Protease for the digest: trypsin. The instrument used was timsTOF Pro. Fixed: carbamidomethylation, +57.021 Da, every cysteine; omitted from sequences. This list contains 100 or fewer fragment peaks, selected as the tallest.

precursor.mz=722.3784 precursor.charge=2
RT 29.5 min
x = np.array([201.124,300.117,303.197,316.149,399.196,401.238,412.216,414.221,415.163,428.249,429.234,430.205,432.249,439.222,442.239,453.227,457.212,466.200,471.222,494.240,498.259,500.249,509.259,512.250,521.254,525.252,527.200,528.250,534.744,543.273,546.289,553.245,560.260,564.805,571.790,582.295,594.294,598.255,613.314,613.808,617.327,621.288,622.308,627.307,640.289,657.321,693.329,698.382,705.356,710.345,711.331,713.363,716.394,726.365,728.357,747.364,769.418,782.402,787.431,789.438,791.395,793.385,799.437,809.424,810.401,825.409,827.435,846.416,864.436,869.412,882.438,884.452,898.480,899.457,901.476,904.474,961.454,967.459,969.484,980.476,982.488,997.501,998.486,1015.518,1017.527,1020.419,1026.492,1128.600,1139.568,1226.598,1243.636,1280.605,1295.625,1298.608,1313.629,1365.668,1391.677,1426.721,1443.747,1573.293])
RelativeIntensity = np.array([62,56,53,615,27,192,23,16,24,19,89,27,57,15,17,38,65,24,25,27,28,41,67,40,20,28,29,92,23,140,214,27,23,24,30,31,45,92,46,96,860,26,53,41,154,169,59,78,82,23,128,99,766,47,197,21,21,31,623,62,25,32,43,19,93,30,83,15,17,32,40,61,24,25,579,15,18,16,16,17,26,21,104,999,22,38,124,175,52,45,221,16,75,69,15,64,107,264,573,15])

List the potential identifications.
1. SLDINNAVANEGVK (very high, 99%)

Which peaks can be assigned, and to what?
201.124: b2
316.149: b3
399.196: internal NNAV
401.238: a4
429.234: b4
432.249: y4
442.239: y9-H2O++
543.273: b5
546.289: y5
564.805: y11++
613.314: y12-H2O++
613.808: y12-NH3++
617.327: y6
640.289: b6-NH3
657.321: b6
698.382: y7-H2O
710.345: b7-H2O
711.331: b7-NH3
713.363: precursor-H2O++
716.394: y7
728.357: b7
769.418: y8-H2O
787.431: y8
799.437: a8
809.424: b8-H2O
810.401: b8-NH3
827.435: b8
884.452: y9-NH3
901.476: y9
997.501: y10-H2O
998.486: y10-NH3
1015.518: y10
1128.600: y11
1226.598: y12-NH3
1243.636: y12
1280.605: b13-NH3
1443.747: precursor

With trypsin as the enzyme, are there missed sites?
No.

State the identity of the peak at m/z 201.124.
m/z 201.124 = b2; the first 2 residues (SL), charge 1+.

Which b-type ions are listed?
b2, b3, b4, b5, b6, b7 and b8.

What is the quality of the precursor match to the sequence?
Theoretical m/z = 722.3755, thus error = +4.0 ppm.